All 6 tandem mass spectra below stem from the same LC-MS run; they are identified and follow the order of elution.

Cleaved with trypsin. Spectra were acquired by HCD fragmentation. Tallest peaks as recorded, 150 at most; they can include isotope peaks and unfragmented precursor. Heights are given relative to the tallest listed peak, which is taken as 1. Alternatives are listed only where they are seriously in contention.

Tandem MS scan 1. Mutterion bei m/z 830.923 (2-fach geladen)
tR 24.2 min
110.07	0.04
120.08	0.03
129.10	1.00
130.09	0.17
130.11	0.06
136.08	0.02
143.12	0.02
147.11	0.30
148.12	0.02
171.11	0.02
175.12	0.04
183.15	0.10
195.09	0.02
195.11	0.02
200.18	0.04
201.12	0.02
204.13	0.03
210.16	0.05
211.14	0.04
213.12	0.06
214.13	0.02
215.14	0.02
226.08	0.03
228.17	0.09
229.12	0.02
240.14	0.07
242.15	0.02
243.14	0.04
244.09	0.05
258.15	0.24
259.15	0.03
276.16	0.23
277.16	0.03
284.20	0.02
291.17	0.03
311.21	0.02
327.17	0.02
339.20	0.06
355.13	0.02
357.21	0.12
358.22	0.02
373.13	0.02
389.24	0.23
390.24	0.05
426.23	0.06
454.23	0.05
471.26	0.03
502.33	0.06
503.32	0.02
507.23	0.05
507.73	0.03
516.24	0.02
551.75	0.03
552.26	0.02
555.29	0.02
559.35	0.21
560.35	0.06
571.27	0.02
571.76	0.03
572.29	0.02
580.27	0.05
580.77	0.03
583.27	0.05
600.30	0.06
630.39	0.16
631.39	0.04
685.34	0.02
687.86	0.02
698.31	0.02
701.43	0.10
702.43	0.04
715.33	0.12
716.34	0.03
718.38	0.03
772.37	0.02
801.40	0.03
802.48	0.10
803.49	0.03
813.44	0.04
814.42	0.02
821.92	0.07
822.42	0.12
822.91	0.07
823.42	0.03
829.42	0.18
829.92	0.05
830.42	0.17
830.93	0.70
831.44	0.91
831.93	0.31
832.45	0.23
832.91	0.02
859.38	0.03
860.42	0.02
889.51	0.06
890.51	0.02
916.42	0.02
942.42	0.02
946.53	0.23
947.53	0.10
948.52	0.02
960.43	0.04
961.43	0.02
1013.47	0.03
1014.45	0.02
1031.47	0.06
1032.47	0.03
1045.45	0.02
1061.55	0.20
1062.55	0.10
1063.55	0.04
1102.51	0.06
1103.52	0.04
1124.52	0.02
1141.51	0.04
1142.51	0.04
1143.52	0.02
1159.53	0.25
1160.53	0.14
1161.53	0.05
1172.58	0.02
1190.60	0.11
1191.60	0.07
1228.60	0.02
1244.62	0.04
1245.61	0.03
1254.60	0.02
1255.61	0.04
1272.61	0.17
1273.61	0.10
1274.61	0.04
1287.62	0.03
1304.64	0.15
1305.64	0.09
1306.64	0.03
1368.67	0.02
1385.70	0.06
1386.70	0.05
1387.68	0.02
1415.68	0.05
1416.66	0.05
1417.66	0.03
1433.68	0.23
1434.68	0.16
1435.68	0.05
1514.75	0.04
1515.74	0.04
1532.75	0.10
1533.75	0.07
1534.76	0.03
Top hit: KVENEDGSTAAGLLEK
Certainty: 0.99
Backbone bonds with an ion: 15 of 15; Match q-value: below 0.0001; Neutral mass: 1659.831 Da
Marked peaks: 129.10 y1-H2O; 130.09 y1-NH3; 130.11 y1-H2O 13C; 143.12 int. GL-CO; 147.11 y1; 148.12 y1 13C; 171.11 int. GL; 200.18 a2; 201.12 int. VE-CO; 210.16 b2-H2O; 211.14 b2-NH3; 215.14 int. LE-CO; 226.08 int. EN-H2O; 228.17 b2; 229.12 int. VE; 242.15 int. AGL; 243.14 int. LE; 244.09 int. EN; 258.15 y2-H2O; 259.15 y2-H2O 13C; 276.16 y2; 277.16 y2 13C; 284.20 int. GLL; 339.20 b3-H2O; 357.21 b3; 358.22 b3 13C; 389.24 y3; 390.24 y3 13C; 454.23 b4-NH3; 471.26 b4; 502.33 y4; 507.23 b10-H2O^2+; 507.73 b10-H2O^2+ 13C; 516.24 b10^2+; 551.75 b11^2+; 559.35 y5; 560.35 y5 13C; 571.27 b12-H2O^2+; 571.76 b12-NH3^2+; 580.27 b12^2+; 580.77 b12^2+ 13C; 583.27 b5-NH3; 600.30 b5; 630.39 y6; 631.39 y6 13C; 698.31 b6-NH3; 701.43 y7; 702.43 y7 13C; 715.33 b6; 716.34 b6 13C; 802.48 y8; 821.92 p-H2O^2+; 822.42 p-NH3^2+; 830.93 p^2+; 859.38 b8; 889.51 y9; 890.51 y9 13C; 942.42 b9-H2O; 946.53 y10; 947.53 y10 13C; 948.52 y10 13C2; 960.43 b9; 961.43 b9 13C; 1013.47 b10-H2O; 1014.45 b10-NH3; 1031.47 b10; 1032.47 b10 13C; 1061.55 y11; 1062.55 y11 13C; 1063.55 y11 13C2; 1102.51 b11; 1141.51 b12-H2O; 1142.51 b12-H2O 13C; 1143.52 b12-H2O 13C2; 1159.53 b12; 1160.53 b12 13C; 1161.53 b12 13C2; 1172.58 y12-H2O; 1190.60 y12; 1191.60 y12 13C; 1244.62 a13; 1245.61 a13 13C; 1254.60 b13-H2O; 1255.61 b13-H2O 13C; 1272.61 b13; 1273.61 b13 13C; 1274.61 b13 13C2; 1287.62 y13-NH3; 1304.64 y13; 1305.64 y13 13C; 1306.64 y13 13C2; 1368.67 b14-NH3; 1385.70 b14; 1386.70 b14 13C; 1415.68 y14-H2O; 1416.66 y14-NH3; 1417.66 y14-NH3 13C; 1433.68 y14; 1434.68 y14 13C; 1435.68 y14 13C2; 1514.75 b15; 1532.75 y15; 1533.75 y15 13C; 1534.76 y15 13C2

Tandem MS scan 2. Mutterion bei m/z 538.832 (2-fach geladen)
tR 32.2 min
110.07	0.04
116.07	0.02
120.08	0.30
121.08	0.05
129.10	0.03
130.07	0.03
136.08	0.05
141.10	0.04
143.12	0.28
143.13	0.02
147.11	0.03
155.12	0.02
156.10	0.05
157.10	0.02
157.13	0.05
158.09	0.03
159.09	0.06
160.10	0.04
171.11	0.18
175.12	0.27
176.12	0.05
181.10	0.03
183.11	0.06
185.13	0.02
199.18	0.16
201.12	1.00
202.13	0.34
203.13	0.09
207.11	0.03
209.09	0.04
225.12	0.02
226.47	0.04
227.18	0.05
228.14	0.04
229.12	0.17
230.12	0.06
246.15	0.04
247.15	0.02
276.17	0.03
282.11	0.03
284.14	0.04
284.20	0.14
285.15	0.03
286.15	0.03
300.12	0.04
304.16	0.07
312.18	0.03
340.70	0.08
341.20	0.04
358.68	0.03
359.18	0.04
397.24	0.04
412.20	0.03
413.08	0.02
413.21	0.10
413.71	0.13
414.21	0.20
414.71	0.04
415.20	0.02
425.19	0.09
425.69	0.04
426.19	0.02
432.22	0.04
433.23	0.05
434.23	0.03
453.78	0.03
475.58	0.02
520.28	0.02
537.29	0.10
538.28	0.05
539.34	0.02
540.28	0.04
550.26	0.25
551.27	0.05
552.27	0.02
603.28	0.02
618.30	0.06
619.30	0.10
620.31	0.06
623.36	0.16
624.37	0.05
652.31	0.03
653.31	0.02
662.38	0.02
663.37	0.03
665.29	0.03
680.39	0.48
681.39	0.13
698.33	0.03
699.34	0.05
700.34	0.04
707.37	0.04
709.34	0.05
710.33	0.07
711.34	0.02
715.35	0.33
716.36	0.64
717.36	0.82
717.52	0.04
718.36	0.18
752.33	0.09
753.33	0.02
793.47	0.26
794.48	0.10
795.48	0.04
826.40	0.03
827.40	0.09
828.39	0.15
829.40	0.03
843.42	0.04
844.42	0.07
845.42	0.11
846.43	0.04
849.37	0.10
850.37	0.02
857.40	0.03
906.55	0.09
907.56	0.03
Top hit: GILLGPLHTR
Certainty: 0.98
Backbone bonds with an ion: 6 of 9; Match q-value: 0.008; Neutral mass: 1075.649 Da
Marked peaks: 110.07 imm(H); 143.12 a2; 158.09 y1-NH3; 171.11 b2; 175.12 y1; 176.12 y1 13C; 276.17 y2; 284.20 b3; 312.18 y5^2+; 340.70 y6^2+; 341.20 y6^2+ 13C; 397.24 y7^2+; 453.78 y8^2+; 623.36 y5; 624.37 y5 13C; 662.38 y6-H2O; 663.37 y6-NH3; 680.39 y6; 681.39 y6 13C; 793.47 y7; 794.48 y7 13C; 795.48 y7 13C2; 906.55 y8; 907.56 y8 13C

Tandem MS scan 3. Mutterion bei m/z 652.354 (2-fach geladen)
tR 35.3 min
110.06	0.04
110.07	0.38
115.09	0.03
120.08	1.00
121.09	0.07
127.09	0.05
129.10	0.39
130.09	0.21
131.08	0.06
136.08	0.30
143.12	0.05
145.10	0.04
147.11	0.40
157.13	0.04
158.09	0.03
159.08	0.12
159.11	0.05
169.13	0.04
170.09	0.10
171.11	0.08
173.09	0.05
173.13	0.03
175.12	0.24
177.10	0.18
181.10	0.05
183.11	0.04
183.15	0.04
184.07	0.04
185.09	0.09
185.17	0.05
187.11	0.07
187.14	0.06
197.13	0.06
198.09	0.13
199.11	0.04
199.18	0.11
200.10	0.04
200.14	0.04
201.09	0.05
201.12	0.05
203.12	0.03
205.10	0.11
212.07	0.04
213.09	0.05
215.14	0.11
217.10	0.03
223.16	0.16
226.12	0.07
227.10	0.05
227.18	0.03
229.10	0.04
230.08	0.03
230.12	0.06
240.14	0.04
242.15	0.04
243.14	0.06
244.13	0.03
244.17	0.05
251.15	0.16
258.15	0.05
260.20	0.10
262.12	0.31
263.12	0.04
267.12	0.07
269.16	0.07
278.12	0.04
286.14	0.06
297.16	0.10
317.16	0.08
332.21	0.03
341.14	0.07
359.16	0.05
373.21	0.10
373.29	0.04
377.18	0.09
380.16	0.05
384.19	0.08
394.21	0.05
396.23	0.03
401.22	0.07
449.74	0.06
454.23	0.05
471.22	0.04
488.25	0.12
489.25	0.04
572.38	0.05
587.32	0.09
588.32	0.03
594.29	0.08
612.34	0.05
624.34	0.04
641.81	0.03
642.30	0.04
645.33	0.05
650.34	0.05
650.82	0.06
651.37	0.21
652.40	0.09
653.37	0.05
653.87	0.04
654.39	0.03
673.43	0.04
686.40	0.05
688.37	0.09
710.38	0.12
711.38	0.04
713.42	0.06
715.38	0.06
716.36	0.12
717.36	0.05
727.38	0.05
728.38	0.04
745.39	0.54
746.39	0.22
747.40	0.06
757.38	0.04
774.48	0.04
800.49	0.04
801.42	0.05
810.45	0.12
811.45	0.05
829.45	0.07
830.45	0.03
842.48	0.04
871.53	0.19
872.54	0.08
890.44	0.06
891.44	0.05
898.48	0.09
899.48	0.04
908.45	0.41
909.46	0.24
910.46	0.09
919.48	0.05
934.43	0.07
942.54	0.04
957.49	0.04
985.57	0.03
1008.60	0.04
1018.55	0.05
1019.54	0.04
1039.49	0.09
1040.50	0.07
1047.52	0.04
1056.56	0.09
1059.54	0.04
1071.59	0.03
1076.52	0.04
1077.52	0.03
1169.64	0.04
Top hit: GFNNPTTAQLIK
Certainty: 0.99
Backbone bonds with an ion: 8 of 11; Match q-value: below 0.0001; Neutral mass: 1302.693 Da
Marked peaks: 120.08 imm(F); 121.09 imm(F) 13C; 129.10 y1-H2O; 130.09 y1-NH3; 147.11 y1; 177.10 a2; 205.10 b2; 260.20 y2; 373.29 y3; 572.38 y5; 612.34 int. PTTAQL; 673.43 y6; 871.53 y8; 872.54 y8 13C; 985.57 y9

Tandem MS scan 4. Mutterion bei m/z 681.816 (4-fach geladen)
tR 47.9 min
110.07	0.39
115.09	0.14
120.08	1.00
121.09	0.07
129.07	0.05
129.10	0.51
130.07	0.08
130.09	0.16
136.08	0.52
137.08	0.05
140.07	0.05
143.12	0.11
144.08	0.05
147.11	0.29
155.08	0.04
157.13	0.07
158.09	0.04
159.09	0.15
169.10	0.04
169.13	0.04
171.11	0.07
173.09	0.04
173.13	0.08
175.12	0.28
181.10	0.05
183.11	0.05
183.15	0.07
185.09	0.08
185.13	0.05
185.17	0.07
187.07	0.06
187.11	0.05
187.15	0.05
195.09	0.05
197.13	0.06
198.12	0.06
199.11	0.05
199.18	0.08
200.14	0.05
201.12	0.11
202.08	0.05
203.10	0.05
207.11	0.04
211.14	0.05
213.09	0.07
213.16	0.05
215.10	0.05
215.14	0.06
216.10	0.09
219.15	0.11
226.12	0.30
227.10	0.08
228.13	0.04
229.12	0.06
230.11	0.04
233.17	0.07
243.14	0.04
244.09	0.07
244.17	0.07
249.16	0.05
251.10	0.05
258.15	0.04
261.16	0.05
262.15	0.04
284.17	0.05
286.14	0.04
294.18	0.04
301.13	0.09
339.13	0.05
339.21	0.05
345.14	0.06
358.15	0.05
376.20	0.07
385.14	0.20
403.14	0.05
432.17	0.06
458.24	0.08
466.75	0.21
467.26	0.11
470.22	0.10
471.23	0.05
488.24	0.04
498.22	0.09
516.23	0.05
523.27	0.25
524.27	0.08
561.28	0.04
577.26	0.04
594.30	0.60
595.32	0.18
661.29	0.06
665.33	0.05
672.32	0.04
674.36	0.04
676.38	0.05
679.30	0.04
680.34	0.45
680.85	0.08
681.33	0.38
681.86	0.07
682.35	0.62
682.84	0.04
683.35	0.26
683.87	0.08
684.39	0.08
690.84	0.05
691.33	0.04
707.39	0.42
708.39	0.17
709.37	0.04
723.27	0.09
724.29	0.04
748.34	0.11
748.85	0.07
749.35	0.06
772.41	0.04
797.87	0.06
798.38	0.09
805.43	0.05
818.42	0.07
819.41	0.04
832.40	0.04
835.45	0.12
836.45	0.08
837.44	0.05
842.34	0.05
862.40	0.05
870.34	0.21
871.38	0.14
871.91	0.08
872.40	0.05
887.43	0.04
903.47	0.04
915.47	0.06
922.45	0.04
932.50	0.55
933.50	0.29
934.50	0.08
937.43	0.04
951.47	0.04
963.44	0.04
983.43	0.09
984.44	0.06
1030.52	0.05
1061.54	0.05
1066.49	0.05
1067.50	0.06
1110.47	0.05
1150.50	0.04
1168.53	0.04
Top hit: YHGSYDFIFVDADKDNYLNYHK
Certainty: 0.99
Backbone bonds with an ion: 15 of 21; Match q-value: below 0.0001; Neutral mass: 2723.235 Da
Marked peaks: 110.07 imm(H); 120.08 imm(F); 121.09 imm(F) 13C; 129.10 y1-H2O; 130.09 y1-NH3; 136.08 imm(Y); 137.08 imm(Y) 13C; 147.11 y1; 284.17 y2; 286.14 int. VDA; 301.13 b2; 358.15 b3; 561.28 y4; 674.36 y5; 690.84 y11^2+; 723.27 b6; 748.34 y12^2+; 797.87 y13^2+; 798.38 y13^2+ 13C; 837.44 y6; 842.34 a7; 862.40 y14-H2O^2+; 870.34 b7; 951.47 y7; 983.43 b8; 984.44 b8 13C; 1066.49 y8; 1067.50 y8 13C
Probable second peptide in the scan: ETGDIYSTNEPQIAFNSR/3 at m/z 681.32, with 175.12 y1; 262.15 y2; 376.20 y3; 403.14 b4; 516.23 b5; 523.27 y4; 594.30 y5; 679.30 b6; 932.50 y8

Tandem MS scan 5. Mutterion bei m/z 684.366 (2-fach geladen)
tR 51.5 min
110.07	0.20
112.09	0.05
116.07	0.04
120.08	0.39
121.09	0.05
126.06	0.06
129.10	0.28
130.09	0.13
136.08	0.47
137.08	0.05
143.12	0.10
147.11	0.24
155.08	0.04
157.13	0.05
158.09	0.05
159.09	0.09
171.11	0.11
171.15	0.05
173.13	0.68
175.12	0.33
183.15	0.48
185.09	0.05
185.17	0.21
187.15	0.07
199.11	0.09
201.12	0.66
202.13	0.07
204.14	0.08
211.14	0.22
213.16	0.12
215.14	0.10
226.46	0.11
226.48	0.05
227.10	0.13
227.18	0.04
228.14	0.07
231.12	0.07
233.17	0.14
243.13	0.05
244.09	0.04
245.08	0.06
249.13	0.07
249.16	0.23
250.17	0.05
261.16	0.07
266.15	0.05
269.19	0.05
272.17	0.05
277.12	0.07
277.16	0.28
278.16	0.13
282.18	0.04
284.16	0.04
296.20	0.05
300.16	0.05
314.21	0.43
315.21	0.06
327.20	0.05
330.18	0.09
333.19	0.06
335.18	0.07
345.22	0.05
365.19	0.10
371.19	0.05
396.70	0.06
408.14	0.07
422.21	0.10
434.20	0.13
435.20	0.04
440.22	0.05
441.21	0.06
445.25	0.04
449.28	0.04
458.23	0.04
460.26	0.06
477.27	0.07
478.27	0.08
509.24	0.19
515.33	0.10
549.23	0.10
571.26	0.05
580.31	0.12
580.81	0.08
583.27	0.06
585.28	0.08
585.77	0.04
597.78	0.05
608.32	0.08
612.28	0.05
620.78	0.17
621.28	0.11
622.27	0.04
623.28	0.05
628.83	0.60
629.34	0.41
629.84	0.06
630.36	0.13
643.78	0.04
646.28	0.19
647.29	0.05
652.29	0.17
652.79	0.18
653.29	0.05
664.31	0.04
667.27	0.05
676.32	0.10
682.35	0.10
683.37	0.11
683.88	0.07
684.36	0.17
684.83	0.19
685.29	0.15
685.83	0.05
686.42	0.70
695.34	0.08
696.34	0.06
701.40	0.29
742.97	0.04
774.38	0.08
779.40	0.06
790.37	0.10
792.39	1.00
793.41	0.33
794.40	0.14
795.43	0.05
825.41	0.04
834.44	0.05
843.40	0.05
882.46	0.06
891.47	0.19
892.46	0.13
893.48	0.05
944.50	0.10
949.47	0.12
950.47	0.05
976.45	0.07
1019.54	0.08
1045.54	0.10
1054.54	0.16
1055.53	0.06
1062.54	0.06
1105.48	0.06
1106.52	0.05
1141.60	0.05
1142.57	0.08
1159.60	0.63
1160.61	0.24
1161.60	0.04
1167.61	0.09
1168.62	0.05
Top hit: SILYVPSVSSMGK
Certainty: 0.99
Backbone bonds with an ion: 11 of 12; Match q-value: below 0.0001; Neutral mass: 1366.717 Da
Marked peaks: 129.10 y1-H2O; 130.09 y1-NH3; 136.08 imm(Y); 137.08 imm(Y) 13C; 147.11 y1; 173.13 a2; 201.12 b2; 202.13 b2 13C; 204.14 y2; 266.15 int. VPS-H2O; 284.16 int. VPS; 296.20 b3-H2O; 314.21 b3; 315.21 b3 13C; 335.18 y3; 396.70 y8^2+; 422.21 y4; 449.28 a4; 458.23 int. PSVSS; 477.27 b4; 509.24 y5; 608.32 y6; 695.34 y7; 696.34 y7 13C; 774.38 y8-H2O; 792.39 y8; 891.47 y9; 1054.54 y10; 1167.61 y11

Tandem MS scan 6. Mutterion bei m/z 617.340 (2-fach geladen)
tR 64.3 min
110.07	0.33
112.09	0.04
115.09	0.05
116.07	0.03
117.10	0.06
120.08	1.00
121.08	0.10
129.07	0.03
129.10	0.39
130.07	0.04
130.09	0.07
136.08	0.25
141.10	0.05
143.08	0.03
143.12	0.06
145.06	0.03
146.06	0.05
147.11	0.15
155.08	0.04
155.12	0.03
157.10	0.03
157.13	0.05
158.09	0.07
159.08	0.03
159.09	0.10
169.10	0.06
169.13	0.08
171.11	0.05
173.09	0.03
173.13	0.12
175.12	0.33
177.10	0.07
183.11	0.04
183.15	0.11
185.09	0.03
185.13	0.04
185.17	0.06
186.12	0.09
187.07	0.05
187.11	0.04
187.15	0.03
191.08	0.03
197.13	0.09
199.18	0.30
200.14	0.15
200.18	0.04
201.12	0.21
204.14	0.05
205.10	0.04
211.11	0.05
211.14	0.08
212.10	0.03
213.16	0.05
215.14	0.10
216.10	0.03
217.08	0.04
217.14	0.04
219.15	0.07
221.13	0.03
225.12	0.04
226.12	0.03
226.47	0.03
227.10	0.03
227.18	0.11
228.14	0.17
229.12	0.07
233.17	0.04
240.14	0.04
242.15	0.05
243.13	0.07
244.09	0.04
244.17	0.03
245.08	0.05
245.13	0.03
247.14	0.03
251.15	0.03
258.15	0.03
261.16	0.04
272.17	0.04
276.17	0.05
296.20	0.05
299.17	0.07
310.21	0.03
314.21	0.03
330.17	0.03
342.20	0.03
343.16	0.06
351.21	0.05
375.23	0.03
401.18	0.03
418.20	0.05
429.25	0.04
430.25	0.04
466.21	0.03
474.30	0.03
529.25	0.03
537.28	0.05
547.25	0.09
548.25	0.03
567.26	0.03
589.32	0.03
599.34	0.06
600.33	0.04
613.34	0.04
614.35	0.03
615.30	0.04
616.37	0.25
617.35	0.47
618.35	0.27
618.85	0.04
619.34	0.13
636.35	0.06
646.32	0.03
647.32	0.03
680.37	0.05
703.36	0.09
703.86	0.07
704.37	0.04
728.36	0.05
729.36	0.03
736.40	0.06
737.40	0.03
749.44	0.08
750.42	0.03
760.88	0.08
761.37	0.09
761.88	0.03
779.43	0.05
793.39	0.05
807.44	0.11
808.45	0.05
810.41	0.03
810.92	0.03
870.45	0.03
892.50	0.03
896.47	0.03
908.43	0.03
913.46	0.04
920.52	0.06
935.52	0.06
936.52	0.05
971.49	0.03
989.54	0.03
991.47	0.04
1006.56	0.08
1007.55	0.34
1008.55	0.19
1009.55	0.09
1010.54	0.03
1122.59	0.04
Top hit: NLAWLVGGFTR
Certainty: 0.99
Backbone bonds with an ion: 7 of 10; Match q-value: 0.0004; Neutral mass: 1232.665 Da
Marked peaks: 112.09 imm(R-NH3); 120.08 imm(F); 121.08 imm(F) 13C; 158.09 y1-NH3; 159.09 imm(W); 175.12 y1; 200.14 a2; 211.11 b2-NH3; 228.14 b2; 276.17 y2; 299.17 b3; 375.23 y7^2+; 537.28 y5; 617.35 p^2+; 636.35 y6; 749.44 y7; 935.52 y8; 936.52 y8 13C; 989.54 y9-NH3; 1006.56 y9